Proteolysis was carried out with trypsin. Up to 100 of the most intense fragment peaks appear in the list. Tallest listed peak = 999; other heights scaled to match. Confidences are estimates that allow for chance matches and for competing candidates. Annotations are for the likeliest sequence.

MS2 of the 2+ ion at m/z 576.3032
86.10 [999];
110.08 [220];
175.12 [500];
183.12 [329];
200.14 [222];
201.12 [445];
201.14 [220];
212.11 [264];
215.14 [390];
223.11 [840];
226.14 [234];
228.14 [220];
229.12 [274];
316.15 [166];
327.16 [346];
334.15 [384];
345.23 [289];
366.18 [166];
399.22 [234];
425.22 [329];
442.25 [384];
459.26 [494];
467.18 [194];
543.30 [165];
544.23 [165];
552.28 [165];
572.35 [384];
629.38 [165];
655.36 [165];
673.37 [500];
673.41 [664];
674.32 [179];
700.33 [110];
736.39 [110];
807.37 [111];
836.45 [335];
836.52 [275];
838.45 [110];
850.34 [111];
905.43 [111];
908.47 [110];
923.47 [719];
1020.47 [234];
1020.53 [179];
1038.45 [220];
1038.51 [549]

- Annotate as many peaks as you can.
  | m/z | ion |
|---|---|
| 175.12 | y1 |
| 201.12 | a2 |
| 215.14 | TI internal |
| 229.12 | b2 |
| 316.15 | b3 |
| 345.23 | y3 |
| 442.25 | y4-NH3 |
| 459.26 | y4 |
| 467.18 | DSYT internal |
| 572.35 | y5 |
| 655.36 | y6-H2O |
| 673.41 | y6 |
| 807.37 | b7 |
| 836.45 | y7 |
| 923.47 | y8 |
| 1020.53 | y9-H2O |
| 1038.51 | y9 |

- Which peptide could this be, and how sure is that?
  {"IDSYTINLGR": 0.99}

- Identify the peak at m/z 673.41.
  That peak, m/z 673.41, is y6: the last 6 residues (TINLGR), charge 1+.

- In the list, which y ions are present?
  y1, y3, y4, y5, y6, y7, y8 and y9.

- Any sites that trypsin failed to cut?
  No.

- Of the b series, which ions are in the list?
  b2, b3 and b7.